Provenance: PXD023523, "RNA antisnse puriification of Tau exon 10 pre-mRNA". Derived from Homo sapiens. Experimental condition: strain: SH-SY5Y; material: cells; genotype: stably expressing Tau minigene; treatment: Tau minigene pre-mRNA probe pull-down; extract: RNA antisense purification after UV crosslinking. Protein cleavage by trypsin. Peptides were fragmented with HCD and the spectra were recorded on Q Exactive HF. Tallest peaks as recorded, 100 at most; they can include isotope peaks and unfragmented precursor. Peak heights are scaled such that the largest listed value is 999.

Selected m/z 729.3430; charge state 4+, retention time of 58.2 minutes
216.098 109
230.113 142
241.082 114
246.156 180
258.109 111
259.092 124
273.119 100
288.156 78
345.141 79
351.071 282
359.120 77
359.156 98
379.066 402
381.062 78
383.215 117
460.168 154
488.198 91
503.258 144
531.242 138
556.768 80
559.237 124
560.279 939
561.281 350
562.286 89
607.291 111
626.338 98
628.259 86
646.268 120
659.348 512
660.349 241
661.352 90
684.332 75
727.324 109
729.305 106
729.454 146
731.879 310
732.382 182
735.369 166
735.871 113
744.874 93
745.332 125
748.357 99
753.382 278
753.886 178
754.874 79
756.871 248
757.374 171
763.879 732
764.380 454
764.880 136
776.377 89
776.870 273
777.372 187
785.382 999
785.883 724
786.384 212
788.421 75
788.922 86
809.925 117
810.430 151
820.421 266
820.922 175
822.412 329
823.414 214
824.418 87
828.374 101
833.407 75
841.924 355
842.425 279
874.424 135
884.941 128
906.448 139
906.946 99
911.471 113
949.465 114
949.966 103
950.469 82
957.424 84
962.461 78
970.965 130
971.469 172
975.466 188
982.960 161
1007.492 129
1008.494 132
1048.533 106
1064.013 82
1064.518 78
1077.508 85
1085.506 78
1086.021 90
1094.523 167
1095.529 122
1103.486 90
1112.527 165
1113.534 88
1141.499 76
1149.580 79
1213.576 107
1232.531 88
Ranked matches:
1. SVTNEDVTQEELGGAK(+43.01)THTTM(+15.99)SGVAHR | 85%
2. anything else | 15%
Modifications: carbamylation on K16 and oxidation on M21; Precursor error: -3.2 ppm; Explained intensity: 47%; Backbone bonds with an ion: 15 of 26; Protein: Propionyl-CoA carboxylase beta chain, mitochondrial (PCCB, P05166); Residues: 233-259; Taxon: Homo sapiens; Neutral mass: 2913.343 Da
Identified fragments:
  288.16 b3
  345.14 internal TNE
  359.12 internal NED
  359.16 internal TQE
  383.22 y3
  460.17 internal TNED
  488.20 internal TQEE
  531.24 b5
  556.77 y10^2+
  607.29 y11^2+
  626.34 y6
  628.26 b6-H2O
  646.27 b6
  684.33 y12-NH3^2+
  727.32 b7-H2O
  745.33 b7
  748.36 y14-NH3^2+
  753.38 y15-CH4SO^2+
  753.89 y15-CH4SO^2+ isotope
  756.87 y14^2+
  757.37 y14^2+ isotope
  776.38 y15-H2O^2+
  776.87 y15-NH3^2+
  777.37 y15-NH3^2+ isotope
  785.38 y15^2+
  785.88 y15^2+ isotope
  786.38 y15^2+ 2nd isotope
  809.93 y16-CH4SO^2+
  810.43 y16-CH4SO^2+ isotope
  828.37 b8-H2O
  833.41 y16-NH3^2+
  841.92 y16^2+
  842.43 y16^2+ isotope
  874.42 y8
  906.45 y17^2+
  906.95 y17^2+ isotope
  911.47 y9-CH4SO
  957.42 b9-NH3
  962.46 y18-NH3^2+
  970.97 y18^2+
  971.47 y18^2+ isotope
  975.47 y9
  1048.53 y10-CH4SO
  1094.52 y10-H2O
  1095.53 y10-H2O isotope
  1103.49 b10
  1112.53 y10
  1113.53 y10 isotope
  1149.58 y11-CH4SO
  1213.58 y11
  1232.53 b11